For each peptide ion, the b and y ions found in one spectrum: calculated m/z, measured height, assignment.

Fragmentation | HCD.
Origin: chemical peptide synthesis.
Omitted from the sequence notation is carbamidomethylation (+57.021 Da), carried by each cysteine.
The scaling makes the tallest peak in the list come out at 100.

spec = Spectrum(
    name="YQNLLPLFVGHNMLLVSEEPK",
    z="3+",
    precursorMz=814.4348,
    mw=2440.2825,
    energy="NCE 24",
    mz=[244.166,292.129,373.208,406.172,519.256,589.283,632.340,648.834,677.345,688.351,726.879,800.414,801.435,856.956,905.482,914.519,962.024,1018.566,1045.560,1075.588,1159.603,1296.662,1353.683,1452.752,1809.957],
    h=[10.0,50.0,1.0,16.0,16.0,5.0,10.0,1.0,3.0,3.0,3.0,5.0,3.0,2.0,100.0,2.0,42.0,14.0,1.0,67.0,2.0,1.0,4.0,2.0,2.0],
    annotation=["y2","b2","y3","b3","b4","y5","b5","y11 2+","y12 2+","y6","y13 2+","y14 2+","y7","y15 2+","y16 2+","y8","y17 2+","y18 2+","y9","y19 2+","y10","y11","y12","y13","y16"]
)

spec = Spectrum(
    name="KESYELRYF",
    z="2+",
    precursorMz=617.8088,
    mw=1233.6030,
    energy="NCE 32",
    mz=[166.086,258.145,329.150,345.177,453.738,485.251,535.269,598.335,637.283,727.377,750.367,890.441,906.468,977.473,1106.515],
    h=[2.0,8.0,4.0,3.0,5.0,6.0,3.0,24.0,3.0,16.0,2.0,19.0,2.0,100.0,73.0],
    annotation=["y1","b2","y2","b3","b7 2+","y3","b8 2+","y4","b5","y5","b6","y6","b7","y7","y8"]
)

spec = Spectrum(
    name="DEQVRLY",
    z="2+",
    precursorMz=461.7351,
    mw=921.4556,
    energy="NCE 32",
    mz=[182.081,245.077,295.165,339.700,373.135,451.266,550.335,628.305,678.393,741.389],
    h=[61.0,26.0,9.0,3.0,9.0,37.0,59.0,13.0,100.0,6.0],
    annotation=["y1","b2","y2","y5 2+","b3","y3","y4","b5","y5","b6"]
)